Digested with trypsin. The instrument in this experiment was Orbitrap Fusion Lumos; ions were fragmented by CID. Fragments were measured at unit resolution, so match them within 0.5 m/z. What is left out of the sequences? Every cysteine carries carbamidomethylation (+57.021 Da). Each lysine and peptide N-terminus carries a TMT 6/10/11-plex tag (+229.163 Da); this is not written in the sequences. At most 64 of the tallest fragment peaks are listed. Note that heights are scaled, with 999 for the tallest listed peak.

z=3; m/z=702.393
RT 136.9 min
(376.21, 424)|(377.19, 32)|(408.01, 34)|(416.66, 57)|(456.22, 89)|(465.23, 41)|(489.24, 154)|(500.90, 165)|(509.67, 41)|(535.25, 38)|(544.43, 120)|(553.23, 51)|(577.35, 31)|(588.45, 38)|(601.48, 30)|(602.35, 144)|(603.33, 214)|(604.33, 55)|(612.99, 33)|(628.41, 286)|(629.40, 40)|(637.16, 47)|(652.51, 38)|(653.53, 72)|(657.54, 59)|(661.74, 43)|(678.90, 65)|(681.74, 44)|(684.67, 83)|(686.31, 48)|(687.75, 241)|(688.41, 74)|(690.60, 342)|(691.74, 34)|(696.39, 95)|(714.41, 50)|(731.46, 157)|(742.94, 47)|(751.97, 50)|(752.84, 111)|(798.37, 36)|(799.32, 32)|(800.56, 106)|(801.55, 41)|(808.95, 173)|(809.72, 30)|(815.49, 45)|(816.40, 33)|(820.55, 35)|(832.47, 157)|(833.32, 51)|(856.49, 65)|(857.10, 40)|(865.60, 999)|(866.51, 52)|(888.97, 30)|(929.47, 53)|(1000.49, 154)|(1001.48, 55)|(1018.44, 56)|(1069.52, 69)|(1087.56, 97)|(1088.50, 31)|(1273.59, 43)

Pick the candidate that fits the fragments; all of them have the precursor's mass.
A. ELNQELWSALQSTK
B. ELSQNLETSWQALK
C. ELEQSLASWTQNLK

C (ELEQSLASWTQNLK). Matches (b and y ions) = 3 for A, 6 for B and 18 for C.

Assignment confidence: very high, 99%
Assignments:
mz,ion
376.21,y1
377.19,y1 iso1
416.66,y5++
489.24,y2
500.90,b7++
535.25,b8-H2O++
544.43,b8++ or y7-H2O++
553.23,y7++
603.33,y3
604.33,y3 iso1
628.41,b9-H2O++
687.75,b10++
696.39,parent-H2O+++
714.41,y4-NH3
731.46,y4
751.97,b11++
752.84,y11++
798.37,b5-H2O
832.47,y5
833.32,y5 iso1
865.60,b13++
929.47,b6
1000.49,b7
1069.52,b8-H2O
1087.56,b8
1273.59,b9